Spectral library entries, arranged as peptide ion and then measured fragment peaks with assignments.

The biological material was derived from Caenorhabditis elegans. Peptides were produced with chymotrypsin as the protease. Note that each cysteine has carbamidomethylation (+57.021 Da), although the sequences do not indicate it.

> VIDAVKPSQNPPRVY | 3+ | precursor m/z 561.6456
(159.077 23) [int(DA-CO)]
(182.081 18) [y1]
(185.165 392) [a2]
(187.072 93) [int(DA)]
(187.144 194)
(199.072 24)
(201.124 27) [int(ID-CO)]
(213.160 87) [b2]
(215.139 165)
(217.082 59)
(219.134 23)
(226.155 17) [int(KP)]
(228.171 57) [int(VK)]
(229.119 39) [int(ID)]
(258.145 16)
(284.162 17)
(286.140 35) [int(DAV)]
(300.156 52) [int(IDA)]
(312.156 35)
(328.187 38) [b3]
(330.167 69)
(344.182 54)
(348.177 41)
(399.225 17) [b4]
(427.195 19) [int(PSQN)]
(431.214 17)
(534.304 65) [y4]
(614.331 43) [y5-NH3]
(631.357 270) [y5]
(695.385 32)
(745.400 80) [y6]
(866.472 17)
(894.473 58)
(960.491 61) [y8]
(1039.536 20) [y9-H2O]
(1040.523 43) [y9-NH3]
(1057.543 999) [y9]
(1185.639 205) [y10]
(1355.743 19) [y12]
(1470.772 112) [y13]
Estimated confidence: almost certain, 99%

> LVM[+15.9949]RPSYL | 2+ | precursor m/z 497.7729
(129.102 111)
(132.102 133) [y1]
(136.076 301) [immonium Y]
(166.086 46)
(173.129 44)
(185.165 726) [a2]
(201.124 76)
(213.160 147) [b2]
(223.119 69)
(240.146 60)
(295.166 79) [y2]
(304.144 41) [int(M[+15.9949]R)]
(403.213 39) [int(VM[+15.9949]R)]
(452.298 60) [b4-CH4SO]
(479.251 96) [y4]
(488.229 40) [int(M[+15.9949]RPS)]
(516.298 45) [b4]
(559.300 68)
(587.297 75)
(605.303 64)
(608.389 62)
(623.298 107)
(635.352 187) [y5]
(636.383 90) [b6-CH4SO]
(651.292 39)
(658.368 36)
(672.387 53) [a6]
(682.371 46) [b6-H2O]
(691.366 143)
(700.382 155) [b6]
(718.389 999) [y6-CH4SO]
(722.366 104)
(750.361 71)
(771.452 175)
(782.387 552) [y6]
(799.447 64) [b7-CH4SO]
(817.458 481) [y7-CH4SO]
(835.451 171) [a7]
(863.445 74) [b7]
(881.456 174) [y7]
Estimated confidence: almost certain, 99%

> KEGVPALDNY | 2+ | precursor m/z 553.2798
(120.081 265)
(129.102 335)
(136.076 999) [immonium Y]
(141.102 86) [int(PA-CO)]
(165.055 251)
(166.086 278)
(169.097 348) [int(PA)]
(182.081 408) [y1]
(182.129 236)
(201.123 93) [int(LD-CO)]
(210.124 89)
(226.119 140)
(229.118 111) [int(LD)]
(230.077 117) [int(DN)]
(237.087 88)
(240.134 169) [b2-H2O]
(258.145 235) [b2]
(262.071 142)
(277.118 102)
(279.098 189) [y2-NH3]
(282.181 190) [int(PAL)]
(296.124 132) [y2]
(325.188 88) [int(GVPA)]
(330.109 102)
(348.120 171)
(386.240 183) [a4]
(397.208 429) [b4-NH3]
(414.235 483) [b4]
(511.251 154) [int(PALDN)]
(582.326 666) [b6]
(647.352 94)
(665.365 186)
(667.414 101) [a7]
(692.325 121) [y6]
(695.409 157) [b7]
(810.435 144) [b8]
(828.422 119)
(913.510 136)
(924.479 86) [b9]
(925.466 189)
Estimated confidence: almost certain, 99%

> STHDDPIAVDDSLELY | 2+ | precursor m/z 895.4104
(173.128 207) [int(SL-CO)]
(182.081 527) [y1]
(201.123 190) [int(SL)]
(215.139 403) [int(LE-CO)]
(227.183 169)
(231.061 177) [int(DD)]
(243.134 359) [int(LE)]
(245.079 163)
(259.142 166)
(295.166 263) [y2]
(300.083 388) [int(DDS-H2O)]
(302.150 272)
(318.094 320) [int(DDS)]
(368.120 403) [int(HDD)]
(408.209 212)
(441.359 179)
(531.630 189)
(538.189 276) [b5-H2O]
(556.201 821) [b5]
(611.304 201) [int(PIAVDD)]
(653.256 254) [b6]
(708.054 255)
(766.338 548) [b7]
(837.377 999) [b8]
(888.455 215)
(936.451 429) [b9]
(956.496 209)
(1028.563 393)
(1038.562 198)
(1043.127 181)
(1051.465 227) [b10]
(1057.561 182)
(1166.496 169) [b11]
(1213.467 250)
(1235.515 432) [b12-H2O]
(1253.528 181) [b12]
(1315.685 441)
(1495.653 300) [b14]
(1634.757 190)
(1660.818 457)
Estimated confidence: almost certain, 99%

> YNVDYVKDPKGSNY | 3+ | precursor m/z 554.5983
(137.079 149)
(147.044 161)
(147.113 96)
(165.055 279)
(169.097 90)
(182.081 456) [y1]
(186.124 356)
(214.119 214)
(226.155 225)
(233.092 455)
(235.144 108)
(251.103 196)
(261.088 175) [b2-NH3]
(278.114 437) [b2]
(329.146 252) [int(NVD)]
(332.161 129)
(378.166 220) [int(VDY)]
(467.226 92)
(475.183 175) [b4-NH3]
(484.253 190) [int(PKGSN)]
(492.210 154) [b4]
(506.262 149) [int(DYVK)]
(592.359 99)
(648.302 167) [y6-NH3]
(665.327 999) [y6]
(720.358 124)
(727.368 93)
(780.355 175) [y7]
(824.524 147)
(834.403 153)
(835.517 172)
(863.512 302)
(908.449 430) [y8]
(934.585 193)
(962.580 199)
(990.494 94) [y9-NH3]
(1007.517 145) [y9]
(1090.650 145)
(1239.604 152)
(1311.573 189)
Estimated confidence: almost certain, 99%